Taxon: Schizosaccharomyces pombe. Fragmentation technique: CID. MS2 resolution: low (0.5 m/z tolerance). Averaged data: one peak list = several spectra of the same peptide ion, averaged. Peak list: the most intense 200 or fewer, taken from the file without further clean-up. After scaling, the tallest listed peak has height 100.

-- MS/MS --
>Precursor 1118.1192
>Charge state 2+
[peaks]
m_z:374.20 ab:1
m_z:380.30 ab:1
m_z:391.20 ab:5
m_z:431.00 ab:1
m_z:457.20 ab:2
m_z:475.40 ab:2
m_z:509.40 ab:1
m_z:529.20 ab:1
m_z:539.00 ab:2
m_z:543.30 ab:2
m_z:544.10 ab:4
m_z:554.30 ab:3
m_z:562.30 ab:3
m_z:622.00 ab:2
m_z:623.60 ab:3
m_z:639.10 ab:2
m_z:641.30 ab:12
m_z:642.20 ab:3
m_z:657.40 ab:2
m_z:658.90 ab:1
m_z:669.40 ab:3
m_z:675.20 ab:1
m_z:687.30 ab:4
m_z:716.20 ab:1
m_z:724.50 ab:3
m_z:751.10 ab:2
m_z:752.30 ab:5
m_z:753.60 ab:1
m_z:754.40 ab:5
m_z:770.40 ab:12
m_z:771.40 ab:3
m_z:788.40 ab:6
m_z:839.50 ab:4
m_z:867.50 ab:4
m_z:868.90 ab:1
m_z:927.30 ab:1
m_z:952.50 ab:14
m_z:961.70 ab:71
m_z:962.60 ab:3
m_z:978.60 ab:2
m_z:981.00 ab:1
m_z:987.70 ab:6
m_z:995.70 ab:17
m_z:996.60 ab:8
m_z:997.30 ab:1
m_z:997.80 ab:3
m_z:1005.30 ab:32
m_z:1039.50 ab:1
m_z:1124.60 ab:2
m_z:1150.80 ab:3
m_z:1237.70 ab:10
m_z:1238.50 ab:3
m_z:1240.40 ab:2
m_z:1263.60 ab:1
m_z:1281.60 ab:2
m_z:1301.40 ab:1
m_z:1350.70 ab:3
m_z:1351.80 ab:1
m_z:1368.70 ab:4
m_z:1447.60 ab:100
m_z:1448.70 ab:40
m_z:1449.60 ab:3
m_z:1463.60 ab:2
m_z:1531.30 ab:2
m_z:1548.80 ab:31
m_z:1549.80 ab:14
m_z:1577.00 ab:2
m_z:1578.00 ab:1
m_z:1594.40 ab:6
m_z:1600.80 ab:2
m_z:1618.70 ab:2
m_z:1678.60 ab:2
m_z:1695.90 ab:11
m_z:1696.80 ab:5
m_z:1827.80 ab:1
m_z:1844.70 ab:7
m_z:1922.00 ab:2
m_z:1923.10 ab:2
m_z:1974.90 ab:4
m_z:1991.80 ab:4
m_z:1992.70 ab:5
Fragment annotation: {"391.20": "y3", "554.30": "y4", "641.30": "y5", "642.20": "y5 iso1", "669.40": "b6-H2O", "687.30": "b6", "724.50": "y12^2", "754.40": "y6", "770.40": "b7-H2O", "788.40": "b7", "839.50": "y14-H2O^2", "952.50": "y16-H2O^2", "961.70": "y16^2", "978.60": "y8-NH3", "995.70": "y8", "996.60": "y8 iso1", "1005.30": "y17^2", "1124.60": "y9", "1237.70": "y10", "1238.50": "y10 iso1", "1368.70": "b12", "1447.60": "y12", "1448.70": "y12 iso1", "1548.80": "y13", "1549.80": "y13 iso1", "1577.00": "b14-H2O", "1695.90": "y14", "1696.80": "y14 iso1", "1922.00": "y16", "1923.10": "y16 iso1"}
Likeliest peptide: LLSPEFTPIIEQLLSYFPK, 0.99
Elemental formula: C109H167N21O29
Protein: Putative ATP-dependent RNA helicase ste13 (ste13, Q09181)
Species: Schizosaccharomyces pombe
Order not fixed by the main ion series: P4-E5, P8-I9, F17-K19